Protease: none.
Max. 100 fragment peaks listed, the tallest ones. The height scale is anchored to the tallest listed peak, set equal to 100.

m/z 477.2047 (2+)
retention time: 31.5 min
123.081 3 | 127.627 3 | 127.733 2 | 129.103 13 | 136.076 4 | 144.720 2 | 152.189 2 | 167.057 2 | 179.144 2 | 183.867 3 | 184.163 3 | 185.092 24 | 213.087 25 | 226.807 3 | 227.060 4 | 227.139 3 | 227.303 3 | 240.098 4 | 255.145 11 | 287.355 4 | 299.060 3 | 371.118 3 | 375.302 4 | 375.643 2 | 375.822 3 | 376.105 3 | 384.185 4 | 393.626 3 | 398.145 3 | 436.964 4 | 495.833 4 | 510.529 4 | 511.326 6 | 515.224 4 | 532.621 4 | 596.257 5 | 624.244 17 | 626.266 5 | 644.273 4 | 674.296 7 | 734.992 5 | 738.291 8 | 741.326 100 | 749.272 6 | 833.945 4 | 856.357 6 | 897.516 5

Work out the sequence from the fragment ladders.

Precursor m/z = 477.2047, charge = 2+, neutral mass = 952.395 Da.

y ions: C-terminus first, starting mass water plus a proton (19.018):
y2 255.145: +236.127 = possibly H + V (order not shown)
y3 384.185: +129.040 = E
y4 515.224: +131.039 = M
y5 644.273: +129.049 = E
y6 741.326: +97.053 = P
y7 856.357: +115.031 = D
From the last y ion to the whole peptide (MH+): 97.05 = P

So far the sequence reads PDPEME[236.127], with masses in place of the unread parts.

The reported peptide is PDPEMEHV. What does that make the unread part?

236.127: HV, 236.127 by calculation
The whole peptide comes to 952.396 Da, against 952.395 measured.

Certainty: 0.99
Identified fragments: 185.092 (a2+) | 213.087 (b2+) | 255.145 (y2+) | 384.185 (y3+) | 515.224 (y4+) | 624.244 (internal PEMEH) | 626.266 (y5-H2O+) | 644.273 (y5+) | 741.326 (y6+) | 856.357 (y7+)